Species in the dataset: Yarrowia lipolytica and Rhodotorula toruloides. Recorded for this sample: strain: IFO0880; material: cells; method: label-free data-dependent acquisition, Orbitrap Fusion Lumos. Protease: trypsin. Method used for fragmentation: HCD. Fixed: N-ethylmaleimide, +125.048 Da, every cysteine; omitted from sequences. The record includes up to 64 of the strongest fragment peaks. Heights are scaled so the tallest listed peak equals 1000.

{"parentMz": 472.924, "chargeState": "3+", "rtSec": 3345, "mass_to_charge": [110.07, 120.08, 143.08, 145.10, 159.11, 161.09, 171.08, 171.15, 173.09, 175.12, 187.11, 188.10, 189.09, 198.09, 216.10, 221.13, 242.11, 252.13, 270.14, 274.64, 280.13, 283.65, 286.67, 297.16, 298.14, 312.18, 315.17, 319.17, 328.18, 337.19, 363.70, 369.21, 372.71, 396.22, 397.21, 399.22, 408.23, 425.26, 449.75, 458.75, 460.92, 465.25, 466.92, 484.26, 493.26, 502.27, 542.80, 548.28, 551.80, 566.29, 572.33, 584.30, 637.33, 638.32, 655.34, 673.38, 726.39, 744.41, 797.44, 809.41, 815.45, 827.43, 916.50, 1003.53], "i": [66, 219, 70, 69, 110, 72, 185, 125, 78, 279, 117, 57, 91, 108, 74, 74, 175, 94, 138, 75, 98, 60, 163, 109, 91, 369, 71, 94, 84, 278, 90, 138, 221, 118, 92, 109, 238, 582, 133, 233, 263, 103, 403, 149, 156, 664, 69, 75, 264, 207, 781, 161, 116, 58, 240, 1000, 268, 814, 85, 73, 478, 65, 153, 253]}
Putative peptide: QSVVSTAATFIHR
Certainty: 0.99
Mods: none
Elemental formula: C62H101N19O19
Precursor neutral mass: 1415.750 Da
Order not fixed by the main ion series: Q1-S2
Matched peaks: {"673.38": "y5", "744.41": "y6", "572.33": "y4", "502.27": "y9²⁺", "425.26": "y3", "815.45": "y7", "466.92": "precursor-H2O³⁺", "312.18": "y2", "175.12": "y1", "337.19": "y5²⁺", "551.80": "y10²⁺", "1003.53": "y9", "655.34": "b7-H2O", "408.23": "y7²⁺", "458.75": "y8²⁺", "372.71": "y6²⁺", "120.08": "imm F", "171.08": "int ST-H2O", "286.67": "y4²⁺", "584.30": "b6-H2O", "493.26": "y9-H2O²⁺", "916.50": "y8", "449.75": "y8-H2O²⁺", "396.22": "b4-H2O", "187.11": "int SV", "159.11": "int SV-CO", "297.16": "b3-H2O", "399.22": "y7-H2O²⁺", "198.09": "b2-H2O", "397.21": "b4-NH3", "298.14": "b3-NH3", "189.09": "int ST", "363.70": "y6-H2O²⁺", "797.44": "y7-H2O", "173.09": "int TA", "216.10": "b2", "161.09": "int ST-CO", "315.17": "b3", "143.08": "int AA", "542.80": "y10-H2O²⁺", "145.10": "int TA-CO", "110.07": "imm H", "827.43": "b9-H2O", "188.10": "a2"}